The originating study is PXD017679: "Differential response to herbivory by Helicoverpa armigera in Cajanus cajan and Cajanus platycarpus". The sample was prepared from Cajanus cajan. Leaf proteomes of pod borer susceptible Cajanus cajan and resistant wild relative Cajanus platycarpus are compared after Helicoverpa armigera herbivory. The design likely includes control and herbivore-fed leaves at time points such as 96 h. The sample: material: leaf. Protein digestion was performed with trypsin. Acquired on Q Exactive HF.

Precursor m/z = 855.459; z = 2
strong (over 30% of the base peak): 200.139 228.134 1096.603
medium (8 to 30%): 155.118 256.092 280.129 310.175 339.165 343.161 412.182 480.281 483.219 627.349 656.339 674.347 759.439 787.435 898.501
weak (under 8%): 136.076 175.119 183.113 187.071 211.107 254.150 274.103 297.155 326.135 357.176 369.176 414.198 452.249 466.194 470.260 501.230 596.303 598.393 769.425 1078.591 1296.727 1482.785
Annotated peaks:
ion	m/z
y2 +YK	310.175
y4 +GI	480.281
y5 +F	627.349
y8 +GTI	898.501
y10 +PT	1096.603
y12 +SI	1296.727
y14 +DA	1482.785
b2 +NI	228.134
b3 +D	343.161
b4 +A	414.198
b5 +S	501.230
y10-H2O	1078.591
b2-NH3	211.107
b3-NH3	326.135
b5-H2O	483.219
b6-H2O	596.303
a2	200.139
int(DA)	187.071
int(DAS-H2O)	256.092
int(DAS)	274.103
int(PTGT)	357.176
int(PTGTI)	470.260
immonium Y	136.076
Match: NIDASIPTGTIFGIYK
Confidence in the match: very high, 99%
Modifications: none; Matched intensity: 73%; Backbone bonds with an ion: 9 of 15; Protein: fructose-bisphosphatase (KK1_023618, A0A151T296); Protein's organism: Cajanus cajan; Neutral mass: 1708.903 Da